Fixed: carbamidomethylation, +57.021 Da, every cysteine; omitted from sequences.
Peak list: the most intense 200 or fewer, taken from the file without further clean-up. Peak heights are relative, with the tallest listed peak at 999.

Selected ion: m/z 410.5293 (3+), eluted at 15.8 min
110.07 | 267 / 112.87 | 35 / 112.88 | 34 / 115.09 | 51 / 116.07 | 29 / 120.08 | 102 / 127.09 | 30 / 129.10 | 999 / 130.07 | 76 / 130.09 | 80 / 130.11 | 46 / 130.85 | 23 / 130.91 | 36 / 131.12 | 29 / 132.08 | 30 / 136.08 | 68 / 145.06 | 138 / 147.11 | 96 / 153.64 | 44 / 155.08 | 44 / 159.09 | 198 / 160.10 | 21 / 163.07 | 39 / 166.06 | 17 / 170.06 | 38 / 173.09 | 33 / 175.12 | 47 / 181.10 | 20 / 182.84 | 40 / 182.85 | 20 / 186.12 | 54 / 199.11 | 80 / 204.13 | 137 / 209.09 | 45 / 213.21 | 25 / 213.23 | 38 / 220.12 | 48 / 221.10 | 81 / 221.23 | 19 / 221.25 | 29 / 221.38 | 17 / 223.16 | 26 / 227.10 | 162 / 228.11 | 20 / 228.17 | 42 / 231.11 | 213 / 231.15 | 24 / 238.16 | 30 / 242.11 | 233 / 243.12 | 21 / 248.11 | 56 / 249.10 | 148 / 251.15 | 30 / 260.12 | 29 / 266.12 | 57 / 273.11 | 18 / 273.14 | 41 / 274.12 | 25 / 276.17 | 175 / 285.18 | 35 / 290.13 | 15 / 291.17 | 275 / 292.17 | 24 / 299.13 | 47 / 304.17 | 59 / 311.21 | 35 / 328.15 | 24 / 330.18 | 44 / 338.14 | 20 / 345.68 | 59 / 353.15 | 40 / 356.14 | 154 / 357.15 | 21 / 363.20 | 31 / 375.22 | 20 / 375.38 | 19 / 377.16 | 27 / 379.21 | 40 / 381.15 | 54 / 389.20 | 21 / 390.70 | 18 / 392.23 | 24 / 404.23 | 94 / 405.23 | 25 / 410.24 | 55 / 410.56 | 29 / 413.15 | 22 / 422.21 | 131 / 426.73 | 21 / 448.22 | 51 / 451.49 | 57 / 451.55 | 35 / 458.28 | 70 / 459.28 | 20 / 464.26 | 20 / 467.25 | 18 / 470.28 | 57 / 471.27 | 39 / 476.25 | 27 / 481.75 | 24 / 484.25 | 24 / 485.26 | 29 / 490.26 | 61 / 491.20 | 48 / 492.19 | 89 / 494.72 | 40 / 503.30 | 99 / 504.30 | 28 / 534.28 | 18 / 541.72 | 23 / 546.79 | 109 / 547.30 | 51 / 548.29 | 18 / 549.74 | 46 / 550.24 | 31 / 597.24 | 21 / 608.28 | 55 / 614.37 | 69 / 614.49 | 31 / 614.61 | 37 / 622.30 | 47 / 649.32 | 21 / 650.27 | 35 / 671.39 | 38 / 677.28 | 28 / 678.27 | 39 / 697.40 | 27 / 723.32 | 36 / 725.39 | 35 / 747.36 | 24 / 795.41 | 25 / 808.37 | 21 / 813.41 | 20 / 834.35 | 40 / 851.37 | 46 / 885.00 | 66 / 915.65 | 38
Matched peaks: imm(H) (110.07), y1-H2O (129.10), y1-NH3 (130.09), y1-H2O isotope (130.11), y1 (147.11), imm(W) (159.09), imm(W) isotope (160.10), y2-H2O (186.12), y2 (204.13), y3 (291.17), y3 isotope (292.17), b3 (379.21), HQD internal (381.15), y4 (422.21), y8 2+ (494.72), y9-H2O 2+ (549.74), y9-NH3 2+ (550.24), y5 (608.28), b5 (622.30), y6 (723.32), b6 (808.37), y7-NH3 (834.35), y7 (851.37)
Top candidate: IQHQDWMSGK
Probability correct: 0.99
Formula: C53H80N16O16S | Calculated monoisotopic mass: 1228.5659 Da | Bond coverage: 8 of 9 | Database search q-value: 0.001 | Neutral mass: 1228.566 Da

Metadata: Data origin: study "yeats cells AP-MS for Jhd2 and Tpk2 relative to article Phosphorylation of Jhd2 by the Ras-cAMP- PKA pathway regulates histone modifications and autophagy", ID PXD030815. The sample was taken from Saccharomyces cerevisiae. The study asks how glucose availability, via the Ras-cAMP-PKA pathway, regulates histone H3K4 trimethylation through phosphorylation of the demethylase Jhd2 by the PKA subunit Tpk2. Affinity purification-mass spectrometry of tagged Jhd2 and Tpk2 from yeast was used to find interacting proteins and to map Jhd2 phosphorylation sites (S321, S340). Yeast grown in YPD to OD600 1.0; bead-beater lysis; anti-FLAG or IgG bead pull-down of tagged bait; on-bead reduction, alkylation, trypsin digestion; C18 desalting; nanoLC (PepMap C18, 70 min gradient) on Q Exactive HF, DDA; Proteome Discoverer search with phosphosites. Sample conditions: material: affinity-purified protein complexes from cell lysate; medium: YPD rich medium; time: grown to OD600 1.0; extract: anti-FLAG or IgG bead affinity purification, on-bead trypsin digest. Digested with trypsin. MS/MS on Q Exactive HF, fragmentation by HCD.